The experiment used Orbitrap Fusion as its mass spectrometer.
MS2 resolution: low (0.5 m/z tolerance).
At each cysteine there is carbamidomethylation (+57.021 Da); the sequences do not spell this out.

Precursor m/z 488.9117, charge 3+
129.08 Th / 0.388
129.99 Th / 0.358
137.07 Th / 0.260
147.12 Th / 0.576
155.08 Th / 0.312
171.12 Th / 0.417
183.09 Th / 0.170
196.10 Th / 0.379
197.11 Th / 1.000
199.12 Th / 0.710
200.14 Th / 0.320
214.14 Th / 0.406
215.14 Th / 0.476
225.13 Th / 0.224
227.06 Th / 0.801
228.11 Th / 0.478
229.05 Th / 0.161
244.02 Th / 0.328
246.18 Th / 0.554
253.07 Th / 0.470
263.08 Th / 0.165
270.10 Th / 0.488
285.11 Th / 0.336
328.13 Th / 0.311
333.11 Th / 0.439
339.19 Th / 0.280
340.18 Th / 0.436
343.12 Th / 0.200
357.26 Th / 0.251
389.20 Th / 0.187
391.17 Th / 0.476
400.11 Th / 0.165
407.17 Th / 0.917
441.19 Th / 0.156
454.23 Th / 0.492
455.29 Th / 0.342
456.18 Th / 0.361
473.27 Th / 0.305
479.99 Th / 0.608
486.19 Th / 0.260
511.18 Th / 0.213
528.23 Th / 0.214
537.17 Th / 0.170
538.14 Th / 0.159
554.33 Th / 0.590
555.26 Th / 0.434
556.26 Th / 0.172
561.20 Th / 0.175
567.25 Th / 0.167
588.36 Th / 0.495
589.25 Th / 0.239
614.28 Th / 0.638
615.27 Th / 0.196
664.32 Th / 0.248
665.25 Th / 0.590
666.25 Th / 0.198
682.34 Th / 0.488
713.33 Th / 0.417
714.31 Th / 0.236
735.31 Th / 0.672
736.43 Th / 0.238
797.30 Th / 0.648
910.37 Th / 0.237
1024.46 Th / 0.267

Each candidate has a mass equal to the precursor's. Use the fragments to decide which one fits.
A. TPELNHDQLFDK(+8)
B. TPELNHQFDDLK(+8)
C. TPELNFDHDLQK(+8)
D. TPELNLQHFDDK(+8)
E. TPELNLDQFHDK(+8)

E, TPELNLDQFHDK(+8).

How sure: secure
Peak labels: 137.07 is y1-H2O; 155.08 is y1; 171.12 is a2; 199.12 is b2; 270.10 is y2; 328.13 is b3; 389.20 is y3-H2O; 407.17 is y3; 441.19 is b4; 456.18 is b8^2 or y7^2; 537.17 is b5-H2O or y4-NH3; 554.33 is y4; 664.32 is y5-H2O; 682.34 is y5; 797.30 is y6; 910.37 is y7; 1024.46 is y8